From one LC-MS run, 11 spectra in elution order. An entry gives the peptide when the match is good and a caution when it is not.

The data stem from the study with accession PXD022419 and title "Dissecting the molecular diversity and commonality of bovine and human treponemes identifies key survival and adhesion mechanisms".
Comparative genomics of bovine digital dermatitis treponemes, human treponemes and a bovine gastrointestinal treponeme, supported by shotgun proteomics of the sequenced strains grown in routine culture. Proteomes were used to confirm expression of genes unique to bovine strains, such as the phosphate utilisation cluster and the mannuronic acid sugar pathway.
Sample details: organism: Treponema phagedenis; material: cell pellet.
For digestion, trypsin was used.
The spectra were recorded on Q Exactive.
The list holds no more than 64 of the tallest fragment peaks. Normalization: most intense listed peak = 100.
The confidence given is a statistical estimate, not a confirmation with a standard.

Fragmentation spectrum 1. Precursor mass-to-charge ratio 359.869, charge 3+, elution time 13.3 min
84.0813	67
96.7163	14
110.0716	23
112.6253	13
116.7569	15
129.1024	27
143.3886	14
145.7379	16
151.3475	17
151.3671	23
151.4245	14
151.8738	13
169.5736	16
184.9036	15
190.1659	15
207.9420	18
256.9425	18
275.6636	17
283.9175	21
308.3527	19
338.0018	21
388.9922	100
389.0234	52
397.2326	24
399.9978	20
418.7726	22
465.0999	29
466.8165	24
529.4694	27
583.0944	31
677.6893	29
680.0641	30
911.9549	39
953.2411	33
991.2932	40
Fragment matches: none
Proposed peptides: no reliable match

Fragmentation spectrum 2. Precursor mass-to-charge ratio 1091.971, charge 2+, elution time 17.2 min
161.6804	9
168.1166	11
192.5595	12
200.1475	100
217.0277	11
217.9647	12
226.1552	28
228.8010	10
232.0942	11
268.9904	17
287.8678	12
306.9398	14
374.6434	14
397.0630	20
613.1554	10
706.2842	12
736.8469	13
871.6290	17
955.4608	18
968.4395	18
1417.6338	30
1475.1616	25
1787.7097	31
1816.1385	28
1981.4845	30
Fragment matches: none
Proposed peptides: no reliable match

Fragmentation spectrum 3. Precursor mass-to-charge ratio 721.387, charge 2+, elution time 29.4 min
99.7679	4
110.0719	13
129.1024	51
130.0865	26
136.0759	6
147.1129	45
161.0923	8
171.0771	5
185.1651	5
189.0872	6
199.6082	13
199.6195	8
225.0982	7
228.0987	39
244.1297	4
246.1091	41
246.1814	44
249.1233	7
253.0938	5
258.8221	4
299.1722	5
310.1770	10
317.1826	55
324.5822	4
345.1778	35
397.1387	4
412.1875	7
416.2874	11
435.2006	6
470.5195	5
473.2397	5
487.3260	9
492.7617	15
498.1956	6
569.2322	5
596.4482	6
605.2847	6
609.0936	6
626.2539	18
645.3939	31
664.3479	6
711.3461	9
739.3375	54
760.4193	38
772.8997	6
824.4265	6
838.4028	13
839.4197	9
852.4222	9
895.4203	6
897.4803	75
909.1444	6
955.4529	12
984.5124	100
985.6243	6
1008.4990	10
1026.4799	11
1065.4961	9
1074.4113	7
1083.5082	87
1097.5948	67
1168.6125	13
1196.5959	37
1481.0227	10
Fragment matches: none
Proposed peptides: unassigned

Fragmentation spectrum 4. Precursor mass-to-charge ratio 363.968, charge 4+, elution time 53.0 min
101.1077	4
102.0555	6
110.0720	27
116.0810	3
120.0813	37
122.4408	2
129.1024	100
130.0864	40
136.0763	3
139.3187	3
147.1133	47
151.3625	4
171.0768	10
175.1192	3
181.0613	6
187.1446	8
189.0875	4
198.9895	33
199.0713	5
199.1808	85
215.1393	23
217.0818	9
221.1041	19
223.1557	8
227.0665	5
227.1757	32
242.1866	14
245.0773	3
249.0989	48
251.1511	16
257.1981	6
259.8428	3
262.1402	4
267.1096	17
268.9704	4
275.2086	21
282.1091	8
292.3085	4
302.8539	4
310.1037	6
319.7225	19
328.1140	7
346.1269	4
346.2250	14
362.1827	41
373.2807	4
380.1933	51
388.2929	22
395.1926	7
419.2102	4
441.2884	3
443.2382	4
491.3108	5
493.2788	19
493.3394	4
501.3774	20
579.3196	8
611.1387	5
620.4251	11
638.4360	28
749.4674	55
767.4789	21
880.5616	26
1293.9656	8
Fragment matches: 101.11 immonium K, 102.06 immonium E, 110.07 immonium H, 129.10 y1-H2O, 130.09 y1-NH3, 147.11 y1, 187.14 int(TL-CO), 189.09 int(DT-CO), 199.07 int(DT-H2O), 199.18 a2, 215.14 int(TL), 217.08 int(DT), 223.16 int(HI-CO), 227.07 int(ED-H2O), 227.18 b2, 242.19 int(LK), 245.08 int(ED), 249.10 int(EH-H2O), 251.15 int(HI), 257.20 y2-H2O, 267.11 int(EH), 275.21 y2, 319.72 y5 2+, 328.11 int(EDT-H2O), 346.13 int(EDT), 362.18 int(LEH-H2O), 380.19 int(LEH), 388.29 y3, 491.31 y8 2+, 493.28 int(LEHI), 501.38 y4, 638.44 y5, 749.47 y6-H2O, 767.48 y6, 880.56 y7
Proposed peptides:
- LIEDTLEHILKK at M+1 (prob. 90%)
Cleavages seen: 9 of 11

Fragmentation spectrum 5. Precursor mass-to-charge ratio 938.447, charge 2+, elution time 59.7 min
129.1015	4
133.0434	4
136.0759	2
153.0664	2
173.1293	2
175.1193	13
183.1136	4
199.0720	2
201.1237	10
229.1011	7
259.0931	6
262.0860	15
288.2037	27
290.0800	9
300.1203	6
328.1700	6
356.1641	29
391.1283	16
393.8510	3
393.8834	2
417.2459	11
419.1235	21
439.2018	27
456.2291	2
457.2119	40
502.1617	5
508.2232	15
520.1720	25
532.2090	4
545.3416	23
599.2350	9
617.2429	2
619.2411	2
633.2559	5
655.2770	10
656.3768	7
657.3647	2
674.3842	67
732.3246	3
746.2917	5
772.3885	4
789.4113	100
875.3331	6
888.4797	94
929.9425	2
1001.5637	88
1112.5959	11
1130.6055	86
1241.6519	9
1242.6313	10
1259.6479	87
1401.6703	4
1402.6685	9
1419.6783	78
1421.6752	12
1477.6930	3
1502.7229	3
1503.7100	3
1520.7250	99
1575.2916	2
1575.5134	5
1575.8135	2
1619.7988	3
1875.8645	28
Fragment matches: none
Proposed peptides: no peptide assigned

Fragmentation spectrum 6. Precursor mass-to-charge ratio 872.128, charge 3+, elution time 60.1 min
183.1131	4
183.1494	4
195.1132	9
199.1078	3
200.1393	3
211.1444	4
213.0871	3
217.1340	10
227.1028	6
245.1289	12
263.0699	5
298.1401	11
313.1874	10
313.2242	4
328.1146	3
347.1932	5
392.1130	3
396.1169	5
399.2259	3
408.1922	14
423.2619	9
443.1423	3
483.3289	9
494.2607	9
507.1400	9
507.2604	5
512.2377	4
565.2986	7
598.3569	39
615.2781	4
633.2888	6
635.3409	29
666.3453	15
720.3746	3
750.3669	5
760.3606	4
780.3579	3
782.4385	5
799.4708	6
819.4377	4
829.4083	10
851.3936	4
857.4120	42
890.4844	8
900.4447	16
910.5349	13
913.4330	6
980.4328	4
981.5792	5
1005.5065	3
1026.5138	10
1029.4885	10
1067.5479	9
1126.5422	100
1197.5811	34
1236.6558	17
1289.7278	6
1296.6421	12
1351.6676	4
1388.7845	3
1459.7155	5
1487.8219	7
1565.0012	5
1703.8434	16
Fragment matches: none
Proposed peptides: no reliable match
Part of the spectrum fits: M[Oxidation]DEDPILYDPDIYK [z=2] - 263.07 b2, 392.11 b3, 423.26 y3, 507.14 b4, 635.34 y5, 750.37 y6, 913.43 y7, 1026.51 y8, 1236.66 y10

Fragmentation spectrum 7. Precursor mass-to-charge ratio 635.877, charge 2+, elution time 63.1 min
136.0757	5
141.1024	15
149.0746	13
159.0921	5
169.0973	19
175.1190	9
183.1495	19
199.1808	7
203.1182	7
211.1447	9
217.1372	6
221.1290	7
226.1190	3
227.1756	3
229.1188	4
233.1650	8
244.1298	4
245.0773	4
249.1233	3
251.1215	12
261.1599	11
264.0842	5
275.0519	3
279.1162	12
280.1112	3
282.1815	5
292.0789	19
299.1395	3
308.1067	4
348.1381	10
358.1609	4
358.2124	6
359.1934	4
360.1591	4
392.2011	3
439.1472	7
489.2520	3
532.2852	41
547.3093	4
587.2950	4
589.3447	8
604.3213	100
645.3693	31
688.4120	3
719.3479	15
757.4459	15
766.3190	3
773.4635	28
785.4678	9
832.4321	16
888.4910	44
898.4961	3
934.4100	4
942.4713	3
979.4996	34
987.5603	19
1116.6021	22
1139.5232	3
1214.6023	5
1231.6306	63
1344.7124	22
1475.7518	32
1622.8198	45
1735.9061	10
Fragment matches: none
Proposed peptides: unknown
Part of the spectrum fits: MC[Carbamidomethyl]FIDPFQGR [z=2] - 175.12 y1, 292.08 b2, 439.15 b3, 604.32 y5, 719.35 y6, 832.43 y7, 979.50 y8, 1139.52 y9

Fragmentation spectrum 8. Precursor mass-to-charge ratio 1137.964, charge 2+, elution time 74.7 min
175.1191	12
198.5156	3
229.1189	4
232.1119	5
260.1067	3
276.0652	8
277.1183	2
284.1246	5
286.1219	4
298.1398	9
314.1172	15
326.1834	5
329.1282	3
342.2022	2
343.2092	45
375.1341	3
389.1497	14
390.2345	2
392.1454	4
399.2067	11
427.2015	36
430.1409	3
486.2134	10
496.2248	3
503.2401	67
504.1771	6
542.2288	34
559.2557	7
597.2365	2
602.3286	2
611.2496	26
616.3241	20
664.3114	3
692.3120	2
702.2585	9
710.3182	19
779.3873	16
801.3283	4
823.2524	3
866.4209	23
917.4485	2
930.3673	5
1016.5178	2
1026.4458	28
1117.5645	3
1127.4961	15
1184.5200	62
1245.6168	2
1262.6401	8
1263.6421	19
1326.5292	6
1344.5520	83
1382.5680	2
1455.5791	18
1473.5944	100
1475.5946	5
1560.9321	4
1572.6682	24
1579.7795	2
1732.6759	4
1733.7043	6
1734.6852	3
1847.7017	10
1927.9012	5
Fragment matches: none
Proposed peptides: no reliable match

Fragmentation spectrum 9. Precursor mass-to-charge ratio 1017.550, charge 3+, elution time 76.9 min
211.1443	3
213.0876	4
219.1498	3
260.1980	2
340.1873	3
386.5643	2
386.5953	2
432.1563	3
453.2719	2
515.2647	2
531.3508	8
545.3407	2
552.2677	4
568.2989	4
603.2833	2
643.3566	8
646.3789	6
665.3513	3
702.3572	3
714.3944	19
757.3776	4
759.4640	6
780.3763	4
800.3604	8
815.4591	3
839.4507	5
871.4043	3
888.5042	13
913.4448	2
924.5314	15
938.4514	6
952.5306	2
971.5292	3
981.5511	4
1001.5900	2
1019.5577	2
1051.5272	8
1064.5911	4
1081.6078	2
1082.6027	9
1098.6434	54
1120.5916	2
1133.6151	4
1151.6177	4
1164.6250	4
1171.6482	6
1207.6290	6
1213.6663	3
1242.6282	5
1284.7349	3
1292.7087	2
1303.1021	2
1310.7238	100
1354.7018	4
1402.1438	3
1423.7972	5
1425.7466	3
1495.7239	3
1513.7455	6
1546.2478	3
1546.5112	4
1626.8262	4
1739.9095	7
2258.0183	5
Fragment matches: none
Proposed peptides: unknown

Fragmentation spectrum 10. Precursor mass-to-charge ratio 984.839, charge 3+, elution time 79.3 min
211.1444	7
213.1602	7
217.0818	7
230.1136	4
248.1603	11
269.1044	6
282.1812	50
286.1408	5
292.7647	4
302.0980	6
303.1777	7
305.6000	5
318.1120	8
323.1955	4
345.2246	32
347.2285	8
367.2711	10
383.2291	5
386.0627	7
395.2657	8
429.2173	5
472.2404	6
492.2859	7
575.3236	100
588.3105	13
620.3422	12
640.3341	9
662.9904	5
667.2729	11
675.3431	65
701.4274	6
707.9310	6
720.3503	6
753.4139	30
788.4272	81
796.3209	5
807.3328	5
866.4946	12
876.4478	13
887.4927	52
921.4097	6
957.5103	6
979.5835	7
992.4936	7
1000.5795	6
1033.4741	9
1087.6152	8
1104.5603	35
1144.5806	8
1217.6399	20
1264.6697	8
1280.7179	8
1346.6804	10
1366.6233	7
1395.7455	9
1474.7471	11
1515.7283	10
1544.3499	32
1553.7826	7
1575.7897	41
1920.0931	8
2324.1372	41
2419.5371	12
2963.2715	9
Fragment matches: none
Proposed peptides: unknown
Part of the spectrum fits: IPAITQEIIDSVDPMVTK [z=2] - 211.14 b2, 248.16 y2, 282.18 b3, 347.23 y3, 395.27 b4, 575.32 y5, 753.41 b7, 866.49 b8, 876.45 y8, 979.58 b9, 1104.56 y10, 1217.64 y11, 1280.72 b12, 1346.68 y12, 1395.75 b13, 1474.75 y13, 1575.79 y14

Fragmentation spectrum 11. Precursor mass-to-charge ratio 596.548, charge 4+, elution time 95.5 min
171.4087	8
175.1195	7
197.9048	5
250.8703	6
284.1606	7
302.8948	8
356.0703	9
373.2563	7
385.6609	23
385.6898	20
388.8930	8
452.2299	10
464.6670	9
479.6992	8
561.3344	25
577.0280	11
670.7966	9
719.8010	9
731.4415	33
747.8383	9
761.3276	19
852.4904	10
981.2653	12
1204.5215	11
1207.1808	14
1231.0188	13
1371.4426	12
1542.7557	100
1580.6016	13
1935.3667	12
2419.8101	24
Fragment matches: none
Proposed peptides: no peptide assigned